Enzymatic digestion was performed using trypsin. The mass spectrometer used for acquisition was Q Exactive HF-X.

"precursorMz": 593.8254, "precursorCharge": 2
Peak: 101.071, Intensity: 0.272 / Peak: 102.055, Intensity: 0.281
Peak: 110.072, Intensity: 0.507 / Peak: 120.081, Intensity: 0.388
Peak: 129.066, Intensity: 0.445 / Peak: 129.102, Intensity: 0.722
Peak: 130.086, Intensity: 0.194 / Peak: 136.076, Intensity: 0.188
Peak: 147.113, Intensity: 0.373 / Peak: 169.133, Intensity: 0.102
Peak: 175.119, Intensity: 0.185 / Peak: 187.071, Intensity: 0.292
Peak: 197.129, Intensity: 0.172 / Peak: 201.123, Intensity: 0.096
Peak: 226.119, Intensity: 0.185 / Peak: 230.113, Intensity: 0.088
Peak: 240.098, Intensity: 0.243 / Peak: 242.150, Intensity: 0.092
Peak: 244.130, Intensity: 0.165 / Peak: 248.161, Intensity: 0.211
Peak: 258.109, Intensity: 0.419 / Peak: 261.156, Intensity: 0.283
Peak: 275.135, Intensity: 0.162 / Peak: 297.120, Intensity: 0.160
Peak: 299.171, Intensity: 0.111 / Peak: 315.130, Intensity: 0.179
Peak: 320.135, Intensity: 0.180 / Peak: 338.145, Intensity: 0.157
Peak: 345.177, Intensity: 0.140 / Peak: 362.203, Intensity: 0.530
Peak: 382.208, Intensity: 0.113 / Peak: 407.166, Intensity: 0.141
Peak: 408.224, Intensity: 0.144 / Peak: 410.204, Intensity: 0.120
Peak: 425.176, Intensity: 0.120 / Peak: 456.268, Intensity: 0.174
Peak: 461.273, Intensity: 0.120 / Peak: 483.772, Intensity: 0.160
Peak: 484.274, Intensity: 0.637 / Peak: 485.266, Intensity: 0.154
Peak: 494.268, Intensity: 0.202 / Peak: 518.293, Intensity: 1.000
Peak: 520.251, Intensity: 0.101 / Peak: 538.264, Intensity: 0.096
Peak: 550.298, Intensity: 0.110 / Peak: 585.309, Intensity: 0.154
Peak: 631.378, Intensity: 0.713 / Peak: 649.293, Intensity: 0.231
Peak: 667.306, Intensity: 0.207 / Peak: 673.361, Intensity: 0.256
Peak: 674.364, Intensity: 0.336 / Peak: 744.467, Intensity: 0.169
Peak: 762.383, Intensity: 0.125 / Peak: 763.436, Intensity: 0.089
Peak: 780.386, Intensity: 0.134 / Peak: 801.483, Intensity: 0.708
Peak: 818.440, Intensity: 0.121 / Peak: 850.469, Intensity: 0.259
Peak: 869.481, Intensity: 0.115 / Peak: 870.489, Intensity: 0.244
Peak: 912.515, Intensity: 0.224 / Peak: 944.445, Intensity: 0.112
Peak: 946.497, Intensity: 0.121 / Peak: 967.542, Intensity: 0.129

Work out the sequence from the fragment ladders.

The precursor at m/z 593.8254 with charge 2+ has a neutral mass of 1185.636 Da.

Stepping through the y ions from the C-terminus, beginning from water plus a proton (19.018):
y1 147.113: +128.095 = K
y2 248.161: +101.048 = T
y3 362.203: +114.042 = N
y4 461.273: +99.070 = V
y5 518.293: +57.020 = G
y6 631.378: +113.085 = L/I
y7 744.467: +113.089 = L/I
y8 801.483: +57.016 = G
From the final y ion to the full peptide (MH+): 385.16 = a gap, not read here

b-ion ladder, read starting at the N-terminus, from a single proton (1.007):
b 129.066: +128.059 = a gap that could be Q, or A + G
b 258.109: +129.043 = E

Across the two ladders, b 258.109 to the complement of y 801.483: 128.06 = Q

Partial sequence: [128.059]EQGLLGVNTK. Any L could be I.

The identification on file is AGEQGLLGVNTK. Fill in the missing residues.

128.059: AG, 128.059 by calculation
Total: 1185.635 Da calculated, 1185.636 Da from the precursor.

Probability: 99%
Interpreted peaks: 101.071 -> a(2) | 102.055 -> immonium E | 129.066 -> b(2) | 129.102 -> y(1)-H2O | 130.086 -> y(1)-NH3 | 147.113 -> y(1) | 187.071 -> internal-GE | 230.113 -> a(3) | 240.098 -> b(3)-H2O | 248.161 -> y(2) | 258.109 -> b(3) | 297.120 -> internal-GEQ-H2O | 299.171 -> internal-QGL | 315.130 -> internal-GEQ | 345.177 -> y(3)-NH3 | 362.203 -> y(3) | 425.176 -> b(5)-H2O | 456.268 -> y(9)-H2O++ | 461.273 -> y(4) | 518.293 -> y(5) | 538.264 -> b(6)-H2O | 585.309 -> p-NH3++ | 631.378 -> y(6) | 744.467 -> y(7) | 801.483 -> y(8) | 912.515 -> y(9)-NH3